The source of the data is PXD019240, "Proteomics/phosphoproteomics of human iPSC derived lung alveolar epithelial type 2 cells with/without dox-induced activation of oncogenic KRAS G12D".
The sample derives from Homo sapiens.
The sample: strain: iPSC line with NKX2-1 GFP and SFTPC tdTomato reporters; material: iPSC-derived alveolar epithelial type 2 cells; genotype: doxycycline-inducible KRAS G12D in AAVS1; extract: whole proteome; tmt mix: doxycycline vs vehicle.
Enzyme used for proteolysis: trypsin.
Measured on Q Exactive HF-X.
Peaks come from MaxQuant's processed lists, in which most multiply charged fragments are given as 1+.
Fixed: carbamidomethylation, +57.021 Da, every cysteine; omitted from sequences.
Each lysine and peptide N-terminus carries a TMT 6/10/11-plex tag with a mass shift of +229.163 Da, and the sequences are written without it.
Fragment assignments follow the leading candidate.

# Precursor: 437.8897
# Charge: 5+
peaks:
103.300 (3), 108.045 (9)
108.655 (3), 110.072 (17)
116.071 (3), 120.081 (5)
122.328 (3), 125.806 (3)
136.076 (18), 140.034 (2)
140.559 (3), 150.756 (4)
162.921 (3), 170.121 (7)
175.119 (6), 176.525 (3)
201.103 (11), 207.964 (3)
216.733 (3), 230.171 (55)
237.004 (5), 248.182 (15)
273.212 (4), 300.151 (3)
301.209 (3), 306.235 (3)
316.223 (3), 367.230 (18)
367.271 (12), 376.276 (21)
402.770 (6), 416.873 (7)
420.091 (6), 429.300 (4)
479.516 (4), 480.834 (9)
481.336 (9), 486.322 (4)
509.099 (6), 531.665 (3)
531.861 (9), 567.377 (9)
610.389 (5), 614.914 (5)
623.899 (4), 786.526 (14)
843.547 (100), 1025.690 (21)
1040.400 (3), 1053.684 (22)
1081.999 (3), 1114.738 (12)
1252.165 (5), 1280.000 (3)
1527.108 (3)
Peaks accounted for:
  376.276 y1+ +K
  367.271 y2++ +K
  480.834 y5++ +GGI
  301.209 b1+ +A
  786.526 b4+ +AGK
  843.547 b5+ +G
  1053.684 b7+ +PL
  1114.738 y7-H2O+
  273.212 a1+
  1025.690 a7+
  486.322 int AGK
  230.171 cleaved tag
  481.336 y5++ isotope
Proposed sequence: AAGKGPLATGGIKK (99%)
Elemental formula: C88[13C]16H181N21[15N]4O24
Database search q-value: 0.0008
Taxon: Homo sapiens
Precursor neutral mass: 2184.412 Da
Order not fixed by the main ion series: A2-K4, P6-L7, A8-T9, G10-I12